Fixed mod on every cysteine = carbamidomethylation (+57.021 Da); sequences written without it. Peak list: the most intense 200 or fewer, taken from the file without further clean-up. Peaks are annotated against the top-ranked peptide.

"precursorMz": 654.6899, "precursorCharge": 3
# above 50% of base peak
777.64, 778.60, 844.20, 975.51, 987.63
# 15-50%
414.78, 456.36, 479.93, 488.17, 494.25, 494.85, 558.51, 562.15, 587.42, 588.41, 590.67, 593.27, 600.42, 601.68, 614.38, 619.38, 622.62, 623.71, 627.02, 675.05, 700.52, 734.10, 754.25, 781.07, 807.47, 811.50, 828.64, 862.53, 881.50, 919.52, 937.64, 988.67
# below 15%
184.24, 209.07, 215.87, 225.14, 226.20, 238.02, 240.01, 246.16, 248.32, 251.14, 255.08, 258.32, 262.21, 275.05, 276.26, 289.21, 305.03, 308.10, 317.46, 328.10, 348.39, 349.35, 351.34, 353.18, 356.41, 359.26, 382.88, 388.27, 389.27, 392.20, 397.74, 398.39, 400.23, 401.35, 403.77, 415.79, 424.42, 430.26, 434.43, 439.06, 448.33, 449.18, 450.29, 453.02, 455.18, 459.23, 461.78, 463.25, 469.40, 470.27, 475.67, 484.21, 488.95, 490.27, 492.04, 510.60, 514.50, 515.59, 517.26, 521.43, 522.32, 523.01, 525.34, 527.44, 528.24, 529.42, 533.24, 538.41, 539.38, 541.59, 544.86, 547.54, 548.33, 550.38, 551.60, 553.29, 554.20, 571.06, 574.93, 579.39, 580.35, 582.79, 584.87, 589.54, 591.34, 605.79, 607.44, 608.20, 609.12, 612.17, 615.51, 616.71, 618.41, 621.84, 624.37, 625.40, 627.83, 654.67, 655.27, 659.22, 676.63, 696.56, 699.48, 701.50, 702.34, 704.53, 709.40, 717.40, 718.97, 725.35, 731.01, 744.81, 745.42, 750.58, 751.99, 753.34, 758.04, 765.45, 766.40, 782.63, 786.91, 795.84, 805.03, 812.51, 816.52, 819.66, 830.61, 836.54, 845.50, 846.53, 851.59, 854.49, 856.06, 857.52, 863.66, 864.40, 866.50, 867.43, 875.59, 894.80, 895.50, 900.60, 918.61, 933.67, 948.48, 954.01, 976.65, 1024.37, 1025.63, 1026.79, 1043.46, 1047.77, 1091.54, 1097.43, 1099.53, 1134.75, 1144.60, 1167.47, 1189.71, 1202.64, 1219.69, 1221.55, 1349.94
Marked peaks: 246.16 is y2 +VK, 359.26 is y3 +I, 456.36 is y4 +P, 527.44 is y5 +A, 614.38 is y6 +S, 777.64 is y7 +Y, 987.63 is y9 +PL, 494.25 is y9²⁺, 1134.75 is y10 +M(ox), 816.52 is y15²⁺, 459.23 is b4, 587.42 is b6 +GA, 700.52 is b7 +I, 828.64 is b8 +Q, 414.78 is b8²⁺, 975.51 is b9 +M(ox), 488.17 is b9²⁺, 675.05 is b12²⁺ +PLY, 754.25 is b14²⁺ +SA, 811.50 is b8-NH3, 615.51 is y6 isotope, 701.50 is b7 isotope, 778.60 is y7 isotope, 812.51 is b8-NH3 isotope, 976.65 is b9 isotope, 988.67 is y9 isotope
Peptide call: RSSQGAIQM(ox)PLYSAPIVK - almost certain, 99%
Mods: oxidation on M9; Chemical formula: C86H144N24O26S; Theoretical neutral mass: 1961.0404 Da; Share of listed intensity explained: 31%; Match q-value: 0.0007; Stretches of unproven order: R1-S3, G5-A6, P10-L11, V17-K18

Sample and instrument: Sample species: Sus scrofa domesticus. Experimental condition: strain: Pietrain; material: epididymal spermatozoa; health: mature fertile; fraction: gel band 17; extract: SDS extraction, SDS-PAGE in-gel tryptic digest. For digestion, trypsin was used. For these measurements the instrument was LTQ Orbitrap Velos and fragmentation was done by CID. Low-resolution MS/MS; allow 0.5 m/z on fragment masses.